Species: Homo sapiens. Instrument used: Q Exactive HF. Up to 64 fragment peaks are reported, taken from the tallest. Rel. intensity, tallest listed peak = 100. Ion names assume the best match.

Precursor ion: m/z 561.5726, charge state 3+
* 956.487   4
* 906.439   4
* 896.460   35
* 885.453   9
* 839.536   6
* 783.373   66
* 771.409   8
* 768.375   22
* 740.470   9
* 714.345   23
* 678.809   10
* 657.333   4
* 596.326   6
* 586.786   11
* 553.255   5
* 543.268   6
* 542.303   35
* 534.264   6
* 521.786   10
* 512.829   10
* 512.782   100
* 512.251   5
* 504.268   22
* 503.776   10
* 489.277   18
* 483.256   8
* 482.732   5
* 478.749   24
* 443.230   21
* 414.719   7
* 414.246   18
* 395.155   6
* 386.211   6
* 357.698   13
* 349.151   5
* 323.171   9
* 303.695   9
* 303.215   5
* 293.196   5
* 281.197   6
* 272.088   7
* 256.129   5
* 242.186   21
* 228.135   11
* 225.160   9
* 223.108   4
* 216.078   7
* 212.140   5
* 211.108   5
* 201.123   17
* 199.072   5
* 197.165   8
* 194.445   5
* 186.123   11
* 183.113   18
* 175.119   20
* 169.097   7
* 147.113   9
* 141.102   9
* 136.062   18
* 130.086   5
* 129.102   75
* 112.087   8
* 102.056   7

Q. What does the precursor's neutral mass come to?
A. 1681.696 Da, from (m/z − 1.00728) × 3.

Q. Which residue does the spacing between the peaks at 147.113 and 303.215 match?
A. Observed difference: 156.102. Matching residue: arginine (R). Residue mass: 156.101.

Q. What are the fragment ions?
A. y1+ (147.113), y2+ (303.215), y4+ (489.277), y6++ (357.698), y7+ (771.409), y7++ (386.211), y8++ (414.719), y9+ (885.453), y9++ (443.230), y10+ (956.487), y10++ (478.749), y11++ (543.268), y12++ (586.786), y1-H2O+ (129.102), y1-NH3+ (130.086), y3-H2O+ (414.246), y11-H2O++ (534.264), y14-H3PO4++ (678.809), b2-H2O+ (211.108), a1+ (102.056), a2+ (201.123), Imm-R-NH3 (112.087)

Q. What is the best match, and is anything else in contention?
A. EVS[Phospho]DSEAGGGPQGERK (95%)

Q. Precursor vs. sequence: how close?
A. With a calculated m/z of 561.5721, the error comes to +0.9 ppm.

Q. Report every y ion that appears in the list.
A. y1, y2, y4, y6, y7, y8, y9, y10, y11 and y12.

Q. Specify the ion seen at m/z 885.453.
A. At m/z 885.453: y9+, corresponding to the last 9 residues (GGGPQGERK), charge 1+.